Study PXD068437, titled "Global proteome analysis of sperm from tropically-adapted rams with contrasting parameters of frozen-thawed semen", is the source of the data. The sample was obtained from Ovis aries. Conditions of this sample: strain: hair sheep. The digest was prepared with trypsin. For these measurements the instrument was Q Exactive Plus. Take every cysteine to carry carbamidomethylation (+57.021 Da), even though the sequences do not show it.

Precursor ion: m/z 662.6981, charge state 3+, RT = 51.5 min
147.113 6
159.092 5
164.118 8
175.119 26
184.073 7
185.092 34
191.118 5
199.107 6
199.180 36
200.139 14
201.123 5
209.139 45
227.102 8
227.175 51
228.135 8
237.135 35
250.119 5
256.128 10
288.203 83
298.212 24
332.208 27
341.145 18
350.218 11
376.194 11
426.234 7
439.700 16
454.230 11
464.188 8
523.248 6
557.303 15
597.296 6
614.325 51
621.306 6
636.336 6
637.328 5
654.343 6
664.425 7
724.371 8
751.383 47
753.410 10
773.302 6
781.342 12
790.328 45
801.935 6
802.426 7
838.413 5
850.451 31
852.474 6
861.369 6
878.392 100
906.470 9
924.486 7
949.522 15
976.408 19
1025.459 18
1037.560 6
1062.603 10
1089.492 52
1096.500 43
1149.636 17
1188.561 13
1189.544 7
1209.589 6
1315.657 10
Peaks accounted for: y1 at 175.119, y2 at 288.203, y5 at 557.303, y6 at 614.325, y7 at 751.383, y7²⁺ at 376.194, y8 at 850.451, y9 at 949.522, y10 at 1062.603, y11 at 1149.636, y14²⁺ at 753.410, y15²⁺ at 801.935, b2 at 185.092, b3 at 256.128, b9 at 924.486, b10 at 1037.560, y6-NH3 at 597.296, b9-NH3²⁺ at 454.230, a3 at 228.135, int. PEN at 341.145, int. AKPE at 426.234, int. PENLSL at 654.343
Peptide matches:
1) [Acetyl]-AAAKPENLSLVVHGPGDLR [very high, 99%]
Modifications: acetylation on the N-terminus; Chemical formula: C87H144N26O27; Calculated mass: 1985.0694 Da; Observed mass: 1985.072 Da